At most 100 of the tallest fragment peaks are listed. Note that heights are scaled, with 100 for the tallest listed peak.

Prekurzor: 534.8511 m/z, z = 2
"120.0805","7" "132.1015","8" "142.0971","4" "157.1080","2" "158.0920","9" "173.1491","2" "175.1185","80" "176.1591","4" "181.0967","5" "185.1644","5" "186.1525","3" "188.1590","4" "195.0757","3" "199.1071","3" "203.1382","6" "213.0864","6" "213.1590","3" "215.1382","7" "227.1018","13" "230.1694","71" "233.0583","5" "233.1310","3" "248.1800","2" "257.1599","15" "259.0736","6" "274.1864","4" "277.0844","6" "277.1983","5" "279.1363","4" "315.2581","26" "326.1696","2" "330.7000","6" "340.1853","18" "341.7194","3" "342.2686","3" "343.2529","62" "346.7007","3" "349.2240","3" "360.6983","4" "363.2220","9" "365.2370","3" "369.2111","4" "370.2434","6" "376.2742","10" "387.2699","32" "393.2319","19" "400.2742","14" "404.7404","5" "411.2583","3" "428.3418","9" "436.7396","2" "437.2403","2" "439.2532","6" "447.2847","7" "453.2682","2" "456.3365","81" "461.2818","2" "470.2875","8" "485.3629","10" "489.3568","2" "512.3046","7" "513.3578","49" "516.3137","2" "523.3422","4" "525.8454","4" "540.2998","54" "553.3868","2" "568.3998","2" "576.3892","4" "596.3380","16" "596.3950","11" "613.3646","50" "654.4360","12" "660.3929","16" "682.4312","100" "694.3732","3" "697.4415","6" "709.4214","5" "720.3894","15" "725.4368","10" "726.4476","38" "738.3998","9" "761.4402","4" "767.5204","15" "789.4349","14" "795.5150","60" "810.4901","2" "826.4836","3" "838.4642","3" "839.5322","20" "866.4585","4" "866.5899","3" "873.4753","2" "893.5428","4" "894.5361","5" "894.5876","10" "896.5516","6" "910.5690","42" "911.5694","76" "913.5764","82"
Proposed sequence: (+229.16)-LLPELVR, moderate; else (+229.16)-ILPEIVR, very weak
Precursor neutral mass: 1067.688 Da
Fragment matches for the leading candidate:
- y1-H2O+, 157.1080
- y1-NH3+, 158.0920
- y1+, 175.1185
- internal-LV-CO, 185.1644
- internal-PE-CO, 199.1071
- internal-LV, 213.1590
- internal-PE, 227.1018
- tag ion, 230.1694
- y2-NH3+, 257.1599
- y2+, 274.1864
- a1+, 315.2581
- internal-LPE, 340.1853
- b1+, 343.2529
- y3-NH3+, 370.2434
- y3+, 387.2699
- a2+, 428.3418
- internal-PELV, 439.2532
- internal-LPEL, 453.2682
- b2+, 456.3365
- y4+, 516.3137
- precursor-H2O++, 525.8454
- b3+, 553.3868
- y5-NH3+, 596.3380
- y5+, 613.3646
- a4+, 654.4360
- b4+, 682.4312
- y6-NH3+, 709.4214
- y6+, 726.4476
- a5+, 767.5204
- b5+, 795.5150
- a6+, 866.5899
- b6+, 894.5876

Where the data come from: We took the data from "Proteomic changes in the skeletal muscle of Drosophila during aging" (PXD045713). This one is from Drosophila melanogaster. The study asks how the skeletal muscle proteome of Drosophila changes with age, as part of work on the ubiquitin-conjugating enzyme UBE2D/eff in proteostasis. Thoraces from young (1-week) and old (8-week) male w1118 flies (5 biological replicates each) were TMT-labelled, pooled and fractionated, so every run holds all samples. Sample details: run type: fraction series; strain: w1118; material: thorax (skeletal muscle), male; mixed conditions: age 1 week and 8 weeks; fraction: 5. For digestion, trypsin was used. Acquired on Orbitrap Fusion with HCD.